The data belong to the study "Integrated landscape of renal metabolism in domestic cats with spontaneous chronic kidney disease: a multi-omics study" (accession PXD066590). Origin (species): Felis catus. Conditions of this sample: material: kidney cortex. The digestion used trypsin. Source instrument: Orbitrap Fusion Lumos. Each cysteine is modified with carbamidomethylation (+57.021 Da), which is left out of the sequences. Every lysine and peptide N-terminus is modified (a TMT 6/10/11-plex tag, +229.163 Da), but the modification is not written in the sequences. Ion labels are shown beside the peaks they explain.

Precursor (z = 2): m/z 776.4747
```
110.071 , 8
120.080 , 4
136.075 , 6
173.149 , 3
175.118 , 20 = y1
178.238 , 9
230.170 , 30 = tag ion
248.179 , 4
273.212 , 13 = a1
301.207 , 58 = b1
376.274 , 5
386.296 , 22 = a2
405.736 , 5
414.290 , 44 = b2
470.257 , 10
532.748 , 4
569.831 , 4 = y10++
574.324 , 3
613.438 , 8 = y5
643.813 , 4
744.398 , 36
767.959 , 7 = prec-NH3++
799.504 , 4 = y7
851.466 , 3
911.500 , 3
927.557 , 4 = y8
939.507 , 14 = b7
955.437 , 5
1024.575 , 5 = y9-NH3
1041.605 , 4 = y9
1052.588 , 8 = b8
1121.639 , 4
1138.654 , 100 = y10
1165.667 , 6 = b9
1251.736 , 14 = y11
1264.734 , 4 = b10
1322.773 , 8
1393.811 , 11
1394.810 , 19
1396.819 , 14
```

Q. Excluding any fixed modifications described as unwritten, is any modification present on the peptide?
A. No, none.

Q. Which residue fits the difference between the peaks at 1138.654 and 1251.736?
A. Subtraction gives 113.082, which matches the residue mass of leucine or isoleucine (L/I) (113.084).

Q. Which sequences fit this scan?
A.
  AIPNQGEILVIR | secure